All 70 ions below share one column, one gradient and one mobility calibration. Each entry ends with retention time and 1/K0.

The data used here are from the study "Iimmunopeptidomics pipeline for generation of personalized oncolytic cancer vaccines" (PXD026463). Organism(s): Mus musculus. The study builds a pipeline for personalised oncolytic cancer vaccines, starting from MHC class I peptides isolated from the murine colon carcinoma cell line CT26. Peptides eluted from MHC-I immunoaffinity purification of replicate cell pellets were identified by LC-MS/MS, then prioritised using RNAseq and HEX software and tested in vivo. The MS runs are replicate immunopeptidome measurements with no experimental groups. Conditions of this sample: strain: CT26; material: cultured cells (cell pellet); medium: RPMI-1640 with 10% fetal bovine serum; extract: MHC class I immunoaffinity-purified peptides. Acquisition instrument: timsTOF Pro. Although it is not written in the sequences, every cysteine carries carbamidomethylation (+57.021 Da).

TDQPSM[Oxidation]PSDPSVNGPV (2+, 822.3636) RT 17.3 min; 1/K0 = 1.069
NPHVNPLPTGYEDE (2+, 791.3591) RT 17.3 min; 1/K0 = 1.055
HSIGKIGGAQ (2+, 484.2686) RT 3.5 min; 1/K0 = 0.846
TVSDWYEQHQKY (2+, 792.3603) RT 14.7 min; 1/K0 = 1.080
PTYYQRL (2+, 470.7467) RT 16.8 min; 1/K0 = 0.845
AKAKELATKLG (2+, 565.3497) RT 3.7 min; 1/K0 = 0.922
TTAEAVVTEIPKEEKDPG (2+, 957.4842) RT 16.5 min; 1/K0 = 1.245
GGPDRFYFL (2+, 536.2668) RT 24.5 min; 1/K0 = 0.894
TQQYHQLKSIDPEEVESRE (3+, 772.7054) RT 14.6 min; 1/K0 = 0.959
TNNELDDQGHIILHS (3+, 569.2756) RT 16.3 min; 1/K0 = 0.866
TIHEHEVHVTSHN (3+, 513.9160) RT 2.5 min; 1/K0 = 0.810
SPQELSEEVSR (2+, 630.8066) RT 13.1 min; 1/K0 = 0.949
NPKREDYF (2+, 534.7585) RT 10.1 min; 1/K0 = 0.895
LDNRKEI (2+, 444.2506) RT 12.1 min; 1/K0 = 0.835
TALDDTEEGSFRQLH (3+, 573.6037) RT 16.4 min; 1/K0 = 0.907
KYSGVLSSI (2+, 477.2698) RT 19.6 min; 1/K0 = 0.828
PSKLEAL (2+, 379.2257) RT 15.5 min; 1/K0 = 0.763
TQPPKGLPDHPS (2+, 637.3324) RT 10.6 min; 1/K0 = 0.974
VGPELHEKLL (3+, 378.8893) RT 16.6 min; 1/K0 = 0.757
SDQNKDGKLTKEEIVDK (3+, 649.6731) RT 9.6 min; 1/K0 = 0.923
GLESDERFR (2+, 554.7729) RT 13.9 min; 1/K0 = 0.922
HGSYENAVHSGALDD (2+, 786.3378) RT 12.1 min; 1/K0 = 1.057
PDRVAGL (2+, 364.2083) RT 13.2 min; 1/K0 = 0.738
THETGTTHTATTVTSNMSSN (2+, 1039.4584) RT 9.9 min; 1/K0 = 1.233
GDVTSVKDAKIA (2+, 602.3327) RT 13.1 min; 1/K0 = 0.985
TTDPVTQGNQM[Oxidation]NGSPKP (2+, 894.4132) RT 11.3 min; 1/K0 = 1.118
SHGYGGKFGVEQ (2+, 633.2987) RT 10.8 min; 1/K0 = 0.965
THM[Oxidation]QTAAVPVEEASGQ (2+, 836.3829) RT 13.0 min; 1/K0 = 1.090
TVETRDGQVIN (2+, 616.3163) RT 10.6 min; 1/K0 = 0.922
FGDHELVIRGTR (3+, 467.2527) RT 13.7 min; 1/K0 = 0.819
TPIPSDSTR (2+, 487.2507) RT 10.4 min; 1/K0 = 0.841
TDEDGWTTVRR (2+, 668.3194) RT 11.9 min; 1/K0 = 0.983
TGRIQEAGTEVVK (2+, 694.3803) RT 10.4 min; 1/K0 = 1.022
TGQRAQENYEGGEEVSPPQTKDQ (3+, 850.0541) RT 11.8 min; 1/K0 = 0.976
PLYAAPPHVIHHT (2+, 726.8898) RT 13.5 min; 1/K0 = 1.100
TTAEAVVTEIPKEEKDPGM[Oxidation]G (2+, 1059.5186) RT 16.7 min; 1/K0 = 1.277
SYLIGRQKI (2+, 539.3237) RT 13.3 min; 1/K0 = 0.941
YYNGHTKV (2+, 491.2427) RT 3.8 min; 1/K0 = 0.841
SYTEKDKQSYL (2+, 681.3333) RT 10.9 min; 1/K0 = 1.019
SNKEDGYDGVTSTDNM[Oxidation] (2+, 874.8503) RT 11.8 min; 1/K0 = 1.089
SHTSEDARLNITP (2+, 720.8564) RT 13.5 min; 1/K0 = 1.016
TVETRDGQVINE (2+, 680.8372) RT 11.9 min; 1/K0 = 0.977
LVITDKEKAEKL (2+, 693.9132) RT 13.0 min; 1/K0 = 1.040
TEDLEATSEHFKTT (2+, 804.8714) RT 13.9 min; 1/K0 = 1.077
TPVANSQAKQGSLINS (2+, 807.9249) RT 12.9 min; 1/K0 = 1.077
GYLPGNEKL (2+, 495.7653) RT 16.4 min; 1/K0 = 0.856
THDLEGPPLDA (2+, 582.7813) RT 17.4 min; 1/K0 = 0.905
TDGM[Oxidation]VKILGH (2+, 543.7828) RT 12.3 min; 1/K0 = 0.923
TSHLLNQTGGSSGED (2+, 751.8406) RT 11.0 min; 1/K0 = 1.029
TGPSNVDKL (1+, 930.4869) RT 11.7 min; 1/K0 = 1.135
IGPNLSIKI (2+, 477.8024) RT 22.4 min; 1/K0 = 0.838
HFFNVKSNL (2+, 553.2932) RT 17.2 min; 1/K0 = 0.914
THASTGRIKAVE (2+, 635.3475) RT 1.8 min; 1/K0 = 0.950
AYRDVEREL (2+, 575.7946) RT 12.4 min; 1/K0 = 0.917
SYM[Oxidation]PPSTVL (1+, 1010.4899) RT 20.3 min; 1/K0 = 1.158
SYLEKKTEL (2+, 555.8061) RT 11.5 min; 1/K0 = 0.954
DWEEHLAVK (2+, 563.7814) RT 15.6 min; 1/K0 = 0.905
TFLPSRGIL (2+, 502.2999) RT 22.2 min; 1/K0 = 0.874
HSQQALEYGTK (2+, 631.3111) RT 8.9 min; 1/K0 = 0.950
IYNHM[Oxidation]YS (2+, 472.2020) RT 8.8 min; 1/K0 = 0.845
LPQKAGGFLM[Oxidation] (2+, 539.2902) RT 16.2 min; 1/K0 = 0.893
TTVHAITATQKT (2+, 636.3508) RT 9.6 min; 1/K0 = 0.979
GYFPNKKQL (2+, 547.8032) RT 12.0 min; 1/K0 = 0.928
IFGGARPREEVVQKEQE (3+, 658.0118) RT 13.1 min; 1/K0 = 0.908
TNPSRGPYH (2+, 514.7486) RT 11.2 min; 1/K0 = 0.871
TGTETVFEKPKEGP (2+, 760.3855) RT 12.9 min; 1/K0 = 1.048
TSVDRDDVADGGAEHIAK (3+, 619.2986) RT 11.2 min; 1/K0 = 0.947
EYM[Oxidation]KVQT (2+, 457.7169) RT 5.2 min; 1/K0 = 0.826
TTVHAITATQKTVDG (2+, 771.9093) RT 11.4 min; 1/K0 = 1.077
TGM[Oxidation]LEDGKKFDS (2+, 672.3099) RT 10.0 min; 1/K0 = 0.995